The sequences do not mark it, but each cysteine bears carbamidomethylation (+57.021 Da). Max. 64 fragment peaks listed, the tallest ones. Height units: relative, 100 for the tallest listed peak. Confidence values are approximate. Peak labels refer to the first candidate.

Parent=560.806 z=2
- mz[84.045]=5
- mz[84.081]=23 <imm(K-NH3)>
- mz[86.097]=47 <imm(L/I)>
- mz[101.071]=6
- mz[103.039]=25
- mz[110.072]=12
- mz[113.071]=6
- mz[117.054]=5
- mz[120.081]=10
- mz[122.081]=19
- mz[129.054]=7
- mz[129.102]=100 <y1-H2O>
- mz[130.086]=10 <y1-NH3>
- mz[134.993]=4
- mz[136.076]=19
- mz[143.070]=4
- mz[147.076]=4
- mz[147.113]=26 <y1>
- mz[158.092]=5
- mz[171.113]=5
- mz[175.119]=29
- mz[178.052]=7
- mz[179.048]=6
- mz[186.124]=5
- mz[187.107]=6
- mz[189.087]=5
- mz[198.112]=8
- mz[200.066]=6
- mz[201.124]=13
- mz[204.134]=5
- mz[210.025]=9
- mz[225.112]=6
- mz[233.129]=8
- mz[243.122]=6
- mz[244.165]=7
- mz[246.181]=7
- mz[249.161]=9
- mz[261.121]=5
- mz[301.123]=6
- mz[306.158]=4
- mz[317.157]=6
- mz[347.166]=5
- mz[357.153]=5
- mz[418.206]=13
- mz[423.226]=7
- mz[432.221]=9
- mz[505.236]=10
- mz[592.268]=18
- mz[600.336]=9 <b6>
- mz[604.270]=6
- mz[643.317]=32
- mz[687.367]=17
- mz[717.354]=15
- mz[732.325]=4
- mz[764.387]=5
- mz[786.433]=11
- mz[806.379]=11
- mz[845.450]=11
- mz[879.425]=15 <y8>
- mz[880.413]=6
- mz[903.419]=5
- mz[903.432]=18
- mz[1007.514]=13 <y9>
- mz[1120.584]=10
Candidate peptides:
1. LKDGSVTCIK: 99%
Modified residues: only the fixed ones
Elemental formula: C47H85N13O16S
Share of listed intensity explained: 32%
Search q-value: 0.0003
Protein's organism: Saccharomyces cerevisiae
Neutral mass: 1119.597 Da
Stretches of unproven order: D3-V6, T7-I9

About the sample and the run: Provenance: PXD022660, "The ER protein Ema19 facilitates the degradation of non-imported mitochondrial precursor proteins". The study covers Chlamydomonas reinhardtii and Saccharomyces cerevisiae. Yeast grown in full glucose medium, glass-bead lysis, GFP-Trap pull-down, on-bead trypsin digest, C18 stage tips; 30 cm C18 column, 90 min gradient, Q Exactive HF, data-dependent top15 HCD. Recorded for this sample: material: cell lysate; medium: full medium with 2% glucose; extract: GFP-Trap co-immunoprecipitation, on-bead tryptic digest. Proteins were proteolysed with trypsin. Measurements were performed with Q Exactive HF as the instrument. These are deconvoluted peaks, so an ion of higher charge, the precursor included, can appear at its 1+ m/z.